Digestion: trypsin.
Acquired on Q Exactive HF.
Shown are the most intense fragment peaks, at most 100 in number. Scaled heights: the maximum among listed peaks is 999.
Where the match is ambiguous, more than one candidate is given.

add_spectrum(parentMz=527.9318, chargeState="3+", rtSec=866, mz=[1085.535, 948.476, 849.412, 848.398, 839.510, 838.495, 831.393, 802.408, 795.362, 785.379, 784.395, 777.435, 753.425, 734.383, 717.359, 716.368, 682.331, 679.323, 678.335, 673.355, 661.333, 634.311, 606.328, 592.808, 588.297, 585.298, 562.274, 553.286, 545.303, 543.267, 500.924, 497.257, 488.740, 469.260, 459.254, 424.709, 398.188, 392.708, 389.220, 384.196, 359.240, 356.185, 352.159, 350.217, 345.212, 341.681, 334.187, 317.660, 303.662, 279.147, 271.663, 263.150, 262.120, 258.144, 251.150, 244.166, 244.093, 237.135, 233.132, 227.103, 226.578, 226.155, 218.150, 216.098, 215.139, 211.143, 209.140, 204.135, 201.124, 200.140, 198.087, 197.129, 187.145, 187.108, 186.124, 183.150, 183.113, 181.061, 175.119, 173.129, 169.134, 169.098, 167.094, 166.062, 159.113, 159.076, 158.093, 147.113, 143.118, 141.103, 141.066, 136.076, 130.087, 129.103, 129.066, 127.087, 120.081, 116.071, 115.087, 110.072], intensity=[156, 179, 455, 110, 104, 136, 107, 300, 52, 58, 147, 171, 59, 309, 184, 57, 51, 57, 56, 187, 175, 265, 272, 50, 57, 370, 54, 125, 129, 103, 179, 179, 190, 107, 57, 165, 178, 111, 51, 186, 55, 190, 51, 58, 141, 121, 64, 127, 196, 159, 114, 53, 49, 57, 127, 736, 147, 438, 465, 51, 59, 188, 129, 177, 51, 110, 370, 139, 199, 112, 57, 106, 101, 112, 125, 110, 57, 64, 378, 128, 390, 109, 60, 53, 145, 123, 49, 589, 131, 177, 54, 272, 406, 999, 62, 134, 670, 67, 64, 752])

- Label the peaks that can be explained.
  y1 147.11, y2 244.17, y3 345.21, y4 459.25, y5 606.33, y5(2+) 303.66, y6 734.38, y7 849.41, y8 948.48, y9 1085.54, y9(2+) 543.27, y10(2+) 592.81, y11(2+) 661.33, b3 398.19, b4 497.26, b5 634.31, b5(2+) 317.66, b7 848.40, b7(2+) 424.71, b8(2+) 488.74, b9(2+) 562.27, y1-H2O 129.10, y1-NH3 130.09, y2-H2O 226.16, y6-H2O 716.37, y6-NH3 717.36, y7-H2O 831.39, b2-CH4SO 197.13, b3-CH4SO 334.19, a2 233.13, a4 469.26, internal-NT-H2O 198.09, internal-HV-CO 209.14, internal-NT 216.10, internal-HV 237.14, internal-DQ 244.09, internal-LH 251.15, internal-FN 262.12, internal-LHV 350.22, internal-HVD 352.16, Imm-H 110.07, Imm-F 120.08

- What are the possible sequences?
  {"M(ox)LHVHVDQFNTPK": "99%"}

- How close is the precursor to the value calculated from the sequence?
  theoretical_mz=527.9329; error=-2.1 ppm.